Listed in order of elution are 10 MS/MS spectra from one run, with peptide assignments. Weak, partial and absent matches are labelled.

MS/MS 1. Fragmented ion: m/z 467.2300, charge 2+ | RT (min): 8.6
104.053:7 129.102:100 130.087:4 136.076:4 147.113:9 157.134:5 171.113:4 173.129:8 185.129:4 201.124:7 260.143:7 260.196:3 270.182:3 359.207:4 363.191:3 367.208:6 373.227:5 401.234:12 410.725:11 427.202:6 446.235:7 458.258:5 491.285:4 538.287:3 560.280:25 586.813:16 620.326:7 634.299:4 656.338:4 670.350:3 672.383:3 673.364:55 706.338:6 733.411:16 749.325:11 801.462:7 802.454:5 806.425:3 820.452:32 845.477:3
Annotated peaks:
m/z 104.053: imm(M)
m/z 129.102: y1-H2O
m/z 130.087: y1-NH3
m/z 147.113: y1
m/z 157.134: a2
m/z 185.129: b2
m/z 634.299: y6
m/z 749.325: y7
What it could be:
- IADAMNNGK (good)

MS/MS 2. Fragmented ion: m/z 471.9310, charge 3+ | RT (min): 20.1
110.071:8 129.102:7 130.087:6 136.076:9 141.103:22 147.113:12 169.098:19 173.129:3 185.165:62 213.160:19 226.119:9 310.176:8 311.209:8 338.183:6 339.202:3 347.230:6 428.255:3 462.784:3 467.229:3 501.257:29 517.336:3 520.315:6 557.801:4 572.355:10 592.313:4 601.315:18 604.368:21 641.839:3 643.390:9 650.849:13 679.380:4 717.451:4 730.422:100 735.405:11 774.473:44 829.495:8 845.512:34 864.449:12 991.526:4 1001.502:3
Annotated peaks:
m/z 110.071: imm(H)
m/z 129.102: y1-H2O
m/z 130.087: y1-NH3
m/z 136.076: imm(Y)
m/z 147.113: y1
m/z 185.165: a2
m/z 213.160: b2
m/z 310.176: y2
m/z 338.183: int. SLH
m/z 467.229: int. SLHE
m/z 501.257: y9^2
m/z 520.315: y4
m/z 557.801: y10^2
m/z 592.313: y11-H2O^2
m/z 601.315: y11^2
m/z 641.839: y12-H2O^2
m/z 650.849: y12^2
m/z 679.380: b6
m/z 735.405: y7
m/z 864.449: y8
m/z 991.526: b10
m/z 1001.502: y9
What it could be:
- IVSLHEGGTPLYK (firm)

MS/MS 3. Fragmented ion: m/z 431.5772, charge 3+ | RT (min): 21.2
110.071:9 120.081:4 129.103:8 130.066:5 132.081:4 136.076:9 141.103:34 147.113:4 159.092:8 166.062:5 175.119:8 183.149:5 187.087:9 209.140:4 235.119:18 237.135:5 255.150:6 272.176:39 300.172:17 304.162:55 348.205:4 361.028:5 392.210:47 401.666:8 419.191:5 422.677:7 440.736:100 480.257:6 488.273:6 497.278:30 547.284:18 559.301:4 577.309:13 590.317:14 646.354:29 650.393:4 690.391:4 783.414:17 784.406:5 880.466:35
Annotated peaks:
m/z 110.071: imm(H)
m/z 159.092: imm(W)
m/z 175.119: y1
m/z 209.140: int. HV-CO
m/z 235.119: int. PH
m/z 237.135: int. HV
m/z 272.176: a2
m/z 300.172: b2
m/z 304.162: y2
m/z 348.205: int. LPH
m/z 392.210: y6^2
m/z 419.191: y3
m/z 440.736: y7^2
m/z 480.257: int. HVKD
m/z 488.273: y8-H2O^2
m/z 497.278: y8^2
m/z 547.284: y4
m/z 577.309: int. PHVKD
m/z 590.317: y9^2
m/z 646.354: y5
m/z 783.414: y6
m/z 880.466: y7
What it could be:
- LWLPHVKDER (firm)

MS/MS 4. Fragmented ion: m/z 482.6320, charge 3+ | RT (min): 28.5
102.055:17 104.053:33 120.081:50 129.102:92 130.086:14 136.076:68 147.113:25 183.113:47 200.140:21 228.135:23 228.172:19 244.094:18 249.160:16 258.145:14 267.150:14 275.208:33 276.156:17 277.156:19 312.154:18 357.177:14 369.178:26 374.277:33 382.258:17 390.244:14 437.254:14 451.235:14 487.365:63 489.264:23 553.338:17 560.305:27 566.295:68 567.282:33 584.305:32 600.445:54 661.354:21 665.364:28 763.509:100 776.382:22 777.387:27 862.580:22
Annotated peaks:
m/z 102.055: imm(E)
m/z 129.102: y1-H2O
m/z 130.086: y1-NH3
m/z 136.076: imm(Y)
m/z 147.113: y1
m/z 200.140: a2
m/z 228.135: b2
m/z 228.172: int. VK
m/z 244.094: int. NE
m/z 249.160: int. YI-CO
m/z 275.208: y2
m/z 277.156: int. YI
m/z 357.177: int. LNE
m/z 374.277: y3
m/z 382.258: y6^2
m/z 437.254: b4-H2O
m/z 487.365: y4
m/z 553.338: y9^2
m/z 566.295: b5-H2O
m/z 567.282: b5-NH3
m/z 584.305: b5
m/z 600.445: y5
m/z 665.364: b6-H2O
m/z 763.509: y6
m/z 862.580: y7
What it could be:
- QVLNEVYIIVKK (firm)
Likely also present: MKFFLDTANVEK (3+, m/z 481.59): y2 276.156, y4 489.264, y5 560.305, y6 661.354, y7 776.382

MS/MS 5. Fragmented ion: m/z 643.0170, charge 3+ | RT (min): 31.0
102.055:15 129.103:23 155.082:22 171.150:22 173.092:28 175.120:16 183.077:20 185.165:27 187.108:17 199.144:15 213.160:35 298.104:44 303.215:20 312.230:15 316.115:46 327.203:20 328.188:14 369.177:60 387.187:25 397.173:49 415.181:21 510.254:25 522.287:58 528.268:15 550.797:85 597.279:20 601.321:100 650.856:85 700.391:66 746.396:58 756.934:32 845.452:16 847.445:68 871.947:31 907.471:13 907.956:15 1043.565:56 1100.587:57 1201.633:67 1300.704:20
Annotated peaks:
m/z 102.055: a1
m/z 155.082: int. GP
m/z 171.150: int. VV-CO
m/z 173.092: a2
m/z 175.120: y1
m/z 183.077: b2-H2O
m/z 185.165: int. VL-CO
m/z 199.144: int. VV
m/z 213.160: int. VL
m/z 298.104: b3-H2O
m/z 303.215: y2
m/z 312.230: int. VLV
m/z 316.115: b3
m/z 328.188: int. DVL
m/z 387.187: a4
m/z 397.173: b4-H2O
m/z 415.181: b4
m/z 510.254: b5-H2O
m/z 522.287: y9^2
m/z 528.268: b5
m/z 550.797: y10^2
m/z 601.321: y11^2
m/z 650.856: y12^2
m/z 700.391: y13^2
m/z 746.396: y6
m/z 756.934: y14^2
m/z 847.445: y7
m/z 1043.565: y9
m/z 1100.587: y10
m/z 1201.633: y11
m/z 1300.704: y12
What it could be:
- EADVLVVTGPVTGAWEKR (firm)

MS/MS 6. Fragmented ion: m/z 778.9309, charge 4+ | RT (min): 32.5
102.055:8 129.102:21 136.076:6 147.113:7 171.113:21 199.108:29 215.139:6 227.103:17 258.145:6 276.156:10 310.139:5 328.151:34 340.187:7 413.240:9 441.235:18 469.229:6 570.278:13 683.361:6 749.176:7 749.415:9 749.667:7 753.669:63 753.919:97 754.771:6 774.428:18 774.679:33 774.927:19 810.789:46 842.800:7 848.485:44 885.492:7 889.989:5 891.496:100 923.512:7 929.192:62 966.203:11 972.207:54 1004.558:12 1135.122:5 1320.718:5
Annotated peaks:
m/z 102.055: imm(E)
m/z 129.102: y1-H2O
m/z 136.076: imm(Y)
m/z 147.113: y1
m/z 171.113: a2
m/z 199.108: b2
m/z 215.139: int. LT
m/z 227.103: int. PE
m/z 258.145: y2-H2O
m/z 276.156: y2
m/z 310.139: b3-H2O
m/z 328.151: b3
m/z 340.187: int. PEI
m/z 413.240: a4
m/z 441.235: b4
m/z 469.229: int. PEIE
m/z 570.278: b5
m/z 683.361: b6
m/z 753.669: y26^4
m/z 753.919: y26^4 iso1
m/z 774.428: p-H2O^4
m/z 774.679: p-NH3^4
m/z 774.927: p-NH3^4 iso1
m/z 810.789: y21^3
m/z 848.485: y22^3
m/z 889.989: y15^2
m/z 891.496: y23^3
m/z 929.192: y24^3
m/z 972.207: y25^3
m/z 1004.558: y26^3
What it could be:
- TPEIEIVAPIRDLNLTRTEEIAYAKEK (good)

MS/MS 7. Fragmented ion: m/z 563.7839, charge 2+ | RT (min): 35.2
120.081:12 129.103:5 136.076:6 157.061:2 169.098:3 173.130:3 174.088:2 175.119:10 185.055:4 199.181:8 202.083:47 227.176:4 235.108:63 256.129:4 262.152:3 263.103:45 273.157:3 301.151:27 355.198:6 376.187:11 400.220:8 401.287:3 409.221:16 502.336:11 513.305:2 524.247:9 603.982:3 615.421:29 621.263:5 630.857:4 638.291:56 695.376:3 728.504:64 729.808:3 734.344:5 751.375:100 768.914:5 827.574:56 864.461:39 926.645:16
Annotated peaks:
m/z 120.081: imm(F)
m/z 175.119: y1
m/z 199.181: int. IL-CO
m/z 227.176: int. IL
m/z 235.108: a2
m/z 262.152: y2
m/z 263.103: b2
m/z 376.187: b3
m/z 409.221: y3
m/z 524.247: y4
m/z 621.263: y5-NH3
m/z 638.291: y5
m/z 734.344: y6-NH3
m/z 751.375: y6
m/z 864.461: y7
What it could be:
- DFILNDFSR (firm)
Likely also present: SNVVIITILR (2+, m/z 564.36): b2 202.083, b3 301.151, b4 400.220, y3 401.287, y4 502.336, b5 513.305, y5 615.421, y6 728.504, y7 827.574, y8 926.645

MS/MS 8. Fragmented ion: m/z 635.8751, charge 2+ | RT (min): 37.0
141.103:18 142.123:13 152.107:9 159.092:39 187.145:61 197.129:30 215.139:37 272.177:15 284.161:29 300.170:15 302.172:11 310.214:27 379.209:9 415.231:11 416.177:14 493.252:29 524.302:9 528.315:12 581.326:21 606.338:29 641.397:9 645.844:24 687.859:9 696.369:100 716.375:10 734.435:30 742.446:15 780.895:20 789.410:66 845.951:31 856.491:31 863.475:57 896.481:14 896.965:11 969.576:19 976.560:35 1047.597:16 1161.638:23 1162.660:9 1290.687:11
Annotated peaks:
m/z 284.161: b3-H2O
m/z 302.172: b3
m/z 415.231: y4
m/z 528.315: y5
m/z 641.397: y6
m/z 742.446: y7
m/z 856.491: y8
m/z 969.576: y9
What it could be:
- STLLNTILGNPK (good)
Likely also present: LTLWTENAIEKINGRF (3+, m/z 635.68): b2 215.139, y3 379.209, y4 493.252, y5 606.338, y6 734.435, y7 863.475, y8 976.560, y9 1047.597, y10 1161.638, y11 1290.687

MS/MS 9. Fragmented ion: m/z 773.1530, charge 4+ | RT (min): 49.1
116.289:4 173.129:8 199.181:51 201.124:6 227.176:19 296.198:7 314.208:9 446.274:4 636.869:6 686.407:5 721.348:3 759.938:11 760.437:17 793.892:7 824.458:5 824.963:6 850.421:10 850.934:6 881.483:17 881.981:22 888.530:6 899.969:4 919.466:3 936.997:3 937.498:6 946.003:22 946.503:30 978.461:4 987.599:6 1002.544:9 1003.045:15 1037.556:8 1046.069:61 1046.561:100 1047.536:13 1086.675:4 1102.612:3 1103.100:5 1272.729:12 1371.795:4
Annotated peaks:
m/z 793.892: b14^2
m/z 899.969: b16^2
m/z 978.461: y8
What it could be:
- DVYSGLDKHLIETDLVLTVQEDITNMK (tentative)
Likely also present: LISLENEFVGEVVKNTVASIR (3+, m/z 773.11): b2 227.176, b3 314.208, y4 446.274, y7 760.437, y8 888.530, y9 987.599, y10 1086.675, y12 1272.729, y13 1371.795

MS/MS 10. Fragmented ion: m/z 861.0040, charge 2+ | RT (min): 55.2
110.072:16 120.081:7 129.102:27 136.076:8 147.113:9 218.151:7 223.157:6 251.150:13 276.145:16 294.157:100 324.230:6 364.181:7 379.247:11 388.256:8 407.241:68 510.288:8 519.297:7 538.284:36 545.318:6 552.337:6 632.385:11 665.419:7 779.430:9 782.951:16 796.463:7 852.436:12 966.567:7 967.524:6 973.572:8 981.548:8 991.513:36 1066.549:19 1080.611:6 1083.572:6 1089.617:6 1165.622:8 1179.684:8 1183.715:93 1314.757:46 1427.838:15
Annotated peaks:
m/z 110.072: imm(H)
m/z 129.102: a2
m/z 147.113: y1
m/z 218.151: y2
m/z 223.157: int. HI-CO
m/z 251.150: int. HI
m/z 276.145: b3-H2O
m/z 294.157: b3
m/z 379.247: a4
m/z 388.256: y4
m/z 407.241: b4
m/z 510.288: a5
m/z 519.297: y5
m/z 538.284: b5
m/z 552.337: int. PILLD
m/z 632.385: y6
m/z 782.951: y14^2
m/z 973.572: y9
m/z 1089.617: b10
m/z 1183.715: y11
m/z 1314.757: y12
m/z 1427.838: y13
What it could be:
- GVHIMPILLDLMGLAK (firm)
Likely also present: IPLLGQEMVVVKLDTDDDLAIVGTEAYEGVIK (4+, m/z 861.71): b3 324.230, y7 779.430, b9 981.548, y10 1066.549, b10 1080.611, b11 1179.684

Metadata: The study covers Nitratidesulfovibrio vulgaris str. Hildenborough and Methanococcus maripaludis S2. Sample conditions: treatment: monoculture; material: whole cells; medium: CCMA medium, anaerobic, 37 °C; time: stationary phase. The protease here was trypsin. Spectra were recorded on Orbitrap Exploris 480 using HCD fragmentation.